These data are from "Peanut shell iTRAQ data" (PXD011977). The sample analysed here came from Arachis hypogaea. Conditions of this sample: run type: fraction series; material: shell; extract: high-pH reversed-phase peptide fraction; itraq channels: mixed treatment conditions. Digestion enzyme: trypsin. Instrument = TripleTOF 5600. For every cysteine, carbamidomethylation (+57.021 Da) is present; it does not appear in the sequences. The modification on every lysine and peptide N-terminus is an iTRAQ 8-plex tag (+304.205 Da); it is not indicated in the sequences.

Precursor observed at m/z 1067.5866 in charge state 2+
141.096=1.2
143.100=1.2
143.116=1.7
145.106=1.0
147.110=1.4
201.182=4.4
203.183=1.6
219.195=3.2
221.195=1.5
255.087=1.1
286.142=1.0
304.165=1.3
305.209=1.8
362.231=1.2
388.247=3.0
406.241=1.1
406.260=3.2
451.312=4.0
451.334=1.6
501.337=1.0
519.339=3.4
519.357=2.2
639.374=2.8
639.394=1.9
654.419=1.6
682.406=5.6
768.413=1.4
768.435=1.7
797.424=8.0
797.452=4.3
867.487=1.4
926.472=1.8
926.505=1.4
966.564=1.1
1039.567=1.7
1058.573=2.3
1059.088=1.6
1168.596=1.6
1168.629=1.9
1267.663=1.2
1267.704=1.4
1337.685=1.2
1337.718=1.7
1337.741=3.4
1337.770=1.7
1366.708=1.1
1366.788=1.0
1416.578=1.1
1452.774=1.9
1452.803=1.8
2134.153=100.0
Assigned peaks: 305.209 -> whole tag, 406.260 -> b1, 451.312 -> y1, 501.337 -> b2-H2O, 519.339 -> b2, 639.374 -> y3, 654.419 -> a3, 682.406 -> b3, 768.413 -> y4, 797.424 -> b4, 867.487 -> y5, 926.472 -> b5, 966.564 -> y6, 1039.567 -> b6, 1058.573 -> prec-H2O++, 1168.596 -> b7, 1267.663 -> b8, 1337.718 -> y9, 1366.708 -> b9, 1452.774 -> y10, 2134.153 -> prec
Peptide: TLYN(deam)ELEVVEGMK
Chance of being right: 99%
Modified residues: deamidation on N4 | Cleavages seen: 11 of 12 | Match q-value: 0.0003